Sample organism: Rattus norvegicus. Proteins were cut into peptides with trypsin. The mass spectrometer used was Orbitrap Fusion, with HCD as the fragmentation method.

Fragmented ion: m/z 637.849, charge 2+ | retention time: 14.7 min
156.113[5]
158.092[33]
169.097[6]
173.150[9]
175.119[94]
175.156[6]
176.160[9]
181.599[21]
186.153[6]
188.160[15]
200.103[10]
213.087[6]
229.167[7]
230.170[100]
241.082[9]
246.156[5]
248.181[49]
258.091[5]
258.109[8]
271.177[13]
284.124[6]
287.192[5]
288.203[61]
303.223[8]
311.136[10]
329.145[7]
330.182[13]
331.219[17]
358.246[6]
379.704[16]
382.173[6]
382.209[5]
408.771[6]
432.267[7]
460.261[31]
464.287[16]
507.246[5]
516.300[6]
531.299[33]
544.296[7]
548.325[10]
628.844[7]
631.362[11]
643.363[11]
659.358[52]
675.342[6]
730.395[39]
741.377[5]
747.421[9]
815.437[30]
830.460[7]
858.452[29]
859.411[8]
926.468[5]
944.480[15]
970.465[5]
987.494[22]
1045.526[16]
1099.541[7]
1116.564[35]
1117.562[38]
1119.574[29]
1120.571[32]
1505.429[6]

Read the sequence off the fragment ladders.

From precursor m/z 637.849 and charge 2+, the neutral mass comes to 1273.683 Da.

y series, C-terminal residue first, counted from water plus a proton (19.018):
y1 175.119: +156.101 = R
y2 288.203: +113.084 = L/I
y? 815.437: +527.234 = unidentified residues
y? 944.480: +129.043 = E
Last y -> MH+ (whole peptide): 330.21 = T with the terminal +229.16

Stepping through the b ions from the N-terminus, beginning from a proton (1.007):
b1 331.219: +330.212 = T with the terminal +229.16
b2 460.261: +129.042 = E
b3 531.299: +71.038 = A
b4 659.358: +128.059 = Q
b5 730.395: +71.037 = A
b6 858.452: +128.057 = Q
b7 987.494: +129.042 = E
From the last b ion to the whole peptide (MH+ - H2O): 269.19 = possibly L/I + R (order not shown)

The peptide assignment is (tmt)-TEAQAQELR, for which the calculated mass is 1273.683 Da. Caveat: nothing in these steps tells L from I.

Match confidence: 0.99
Ion assignments: {"158.092": "y1-NH3", "175.119": "y1", "200.103": "int(AQ)", "230.170": "intact tag", "258.109": "int(QE)", "271.177": "y2-NH3", "288.203": "y2", "303.223": "a1", "311.136": "int(EAQ-H2O)", "329.145": "int(EAQ)", "331.219": "b1", "432.267": "a2", "460.261": "b2", "531.299": "b3", "628.844": "p-H2O(2+)", "631.362": "a4", "659.358": "b4", "730.395": "b5", "815.437": "y7", "830.460": "a6", "858.452": "b6", "926.468": "y8-H2O", "944.480": "y8", "970.465": "b7-NH3", "987.494": "b7"}